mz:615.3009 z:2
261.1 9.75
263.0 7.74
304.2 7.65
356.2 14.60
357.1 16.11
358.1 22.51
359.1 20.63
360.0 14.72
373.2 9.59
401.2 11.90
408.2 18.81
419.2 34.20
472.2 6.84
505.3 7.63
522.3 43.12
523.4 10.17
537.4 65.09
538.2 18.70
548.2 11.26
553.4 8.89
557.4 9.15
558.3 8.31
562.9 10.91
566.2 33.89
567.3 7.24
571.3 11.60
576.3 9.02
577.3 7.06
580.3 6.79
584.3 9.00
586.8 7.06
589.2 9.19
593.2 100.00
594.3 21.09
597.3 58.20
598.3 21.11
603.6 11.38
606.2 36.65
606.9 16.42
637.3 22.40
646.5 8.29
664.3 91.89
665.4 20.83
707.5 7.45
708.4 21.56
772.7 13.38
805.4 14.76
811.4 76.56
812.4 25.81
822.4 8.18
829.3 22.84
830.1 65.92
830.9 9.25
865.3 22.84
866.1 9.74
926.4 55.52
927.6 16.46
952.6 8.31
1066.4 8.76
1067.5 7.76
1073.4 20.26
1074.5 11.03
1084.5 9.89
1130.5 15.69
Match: VGFDFAANFNK (confidence 0.99)
PTMs: none | Molecular formula: C58H80N14O16 | Calculated monoisotopic mass: 1228.5877 Da | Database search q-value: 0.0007 | Stretches of unproven order: N10-K11
Peaks accounted for: y2 = 261.1 | b3 = 304.2 | b4-H2O = 401.2 | y3 = 408.2 | b4 = 419.2 | y4-NH3 = 505.3 | y4 = 522.3 | y4 isotope = 523.4 | y9²⁺ = 537.4 | b5 or y10²⁺ = 566.2 | y5-NH3 = 576.3 | y5 = 593.2 | y5 isotope = 594.3 | precursor-H2O²⁺ = 606.2 | b6 = 637.3 | y6 = 664.3 | y6 isotope = 665.4 | b7 = 708.4 | b8-NH3 = 805.4 | y7 = 811.4 | y7 isotope = 812.4 | b8 = 822.4 | y8 = 926.4 | y8 isotope = 927.6 | b10-NH3 = 1066.4 | y9 = 1073.4 | y9 isotope = 1074.5 | y10 = 1130.5

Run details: Cleavage enzyme: trypsin. The instrument in this experiment was LTQ Orbitrap Velos; ions were fragmented by CID. Low-resolution MS/MS; allow 0.5 m/z on fragment masses.